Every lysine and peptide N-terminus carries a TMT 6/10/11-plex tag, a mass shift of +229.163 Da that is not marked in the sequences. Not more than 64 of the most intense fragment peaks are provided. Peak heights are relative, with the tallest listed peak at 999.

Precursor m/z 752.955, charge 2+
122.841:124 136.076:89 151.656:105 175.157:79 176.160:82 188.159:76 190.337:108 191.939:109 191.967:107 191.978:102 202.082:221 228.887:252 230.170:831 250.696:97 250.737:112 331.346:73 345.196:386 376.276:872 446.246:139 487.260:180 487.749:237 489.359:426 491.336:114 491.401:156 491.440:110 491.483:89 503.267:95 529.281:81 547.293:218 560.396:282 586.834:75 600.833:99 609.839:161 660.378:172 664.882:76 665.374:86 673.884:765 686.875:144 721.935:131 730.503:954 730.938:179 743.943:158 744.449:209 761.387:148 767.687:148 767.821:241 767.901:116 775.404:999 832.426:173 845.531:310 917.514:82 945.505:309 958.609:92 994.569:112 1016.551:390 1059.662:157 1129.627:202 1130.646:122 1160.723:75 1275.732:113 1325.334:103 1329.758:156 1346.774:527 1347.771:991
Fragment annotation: 376.276 [y1], 489.359 [y2], 560.396 [y3], 730.503 [y5], 845.531 [y6], 958.609 [y7], 1059.662 [y8], 345.196 [b1], 446.246 [b2], 547.293 [b3], 660.378 [b4], 775.404 [b5], 832.426 [b6], 945.505 [b7], 1016.551 [b8], 1129.627 [b9], 529.281 [b3-H2O], 917.514 [a7], 743.943 [precursor-H2O++], 230.170 [intact tag], 744.449 [precursor-H2O++ M+1]
Proposed peptides:
#1 DTTIN(deam)GLAIK - very strong, 99%
Modified residues: deamidation on N5 | Matched intensity: 51% | Backbone bonds with an ion: 9 of 9 | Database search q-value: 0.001 | Order taken from the database: none

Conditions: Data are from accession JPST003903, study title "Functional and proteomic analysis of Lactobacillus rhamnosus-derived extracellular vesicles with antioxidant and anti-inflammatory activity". The sample was sourced from Lacticaseibacillus rhamnosus. The peptides result from digestion with trypsin. Tandem mass spectra were obtained by HCD.